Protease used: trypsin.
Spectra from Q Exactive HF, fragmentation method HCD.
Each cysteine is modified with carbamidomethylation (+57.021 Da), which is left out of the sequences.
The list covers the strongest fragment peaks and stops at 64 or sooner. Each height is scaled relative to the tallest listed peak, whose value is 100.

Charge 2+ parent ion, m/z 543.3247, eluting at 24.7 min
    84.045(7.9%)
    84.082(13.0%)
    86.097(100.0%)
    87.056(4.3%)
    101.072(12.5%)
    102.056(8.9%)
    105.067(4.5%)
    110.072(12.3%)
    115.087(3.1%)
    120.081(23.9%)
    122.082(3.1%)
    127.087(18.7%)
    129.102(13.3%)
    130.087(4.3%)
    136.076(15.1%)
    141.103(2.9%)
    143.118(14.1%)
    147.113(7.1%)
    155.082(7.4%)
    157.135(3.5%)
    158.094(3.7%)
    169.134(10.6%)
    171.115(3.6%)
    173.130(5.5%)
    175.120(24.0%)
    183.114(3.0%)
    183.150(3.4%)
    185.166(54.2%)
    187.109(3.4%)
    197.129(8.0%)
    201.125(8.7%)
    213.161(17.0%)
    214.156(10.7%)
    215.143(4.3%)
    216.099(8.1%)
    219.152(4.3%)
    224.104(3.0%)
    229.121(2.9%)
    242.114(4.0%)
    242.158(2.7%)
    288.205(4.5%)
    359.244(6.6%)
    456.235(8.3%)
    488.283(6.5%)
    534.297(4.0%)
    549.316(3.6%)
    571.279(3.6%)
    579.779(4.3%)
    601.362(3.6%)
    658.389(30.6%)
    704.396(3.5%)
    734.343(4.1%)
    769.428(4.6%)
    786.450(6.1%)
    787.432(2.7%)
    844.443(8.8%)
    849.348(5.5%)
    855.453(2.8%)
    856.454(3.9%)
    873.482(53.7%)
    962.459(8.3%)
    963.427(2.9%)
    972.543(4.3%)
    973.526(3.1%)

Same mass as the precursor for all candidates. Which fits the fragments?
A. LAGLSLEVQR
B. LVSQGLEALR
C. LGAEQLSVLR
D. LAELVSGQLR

B fits best. The b and y ion matches total 2 for A, 10 for B, 4 for C and 3 for D.

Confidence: 99%
Fragment assignments: 84.045 (imm E-H2O); 86.097 (imm L/I); 101.072 (imm Q); 102.056 (imm E); 143.118 (int(GL-CO)); 158.094 (y1-NH3); 171.115 (int(GL)); 175.120 (y1); 185.166 (a2); 187.109 (int(VS)); 213.161 (b2); 216.099 (int(SQ)); 288.205 (y2); 359.244 (y3); 488.283 (y4); 601.362 (y5); 658.389 (y6); 769.428 (y7-NH3); 786.450 (y7); 856.454 (y8-NH3); 873.482 (y8); 972.543 (y9)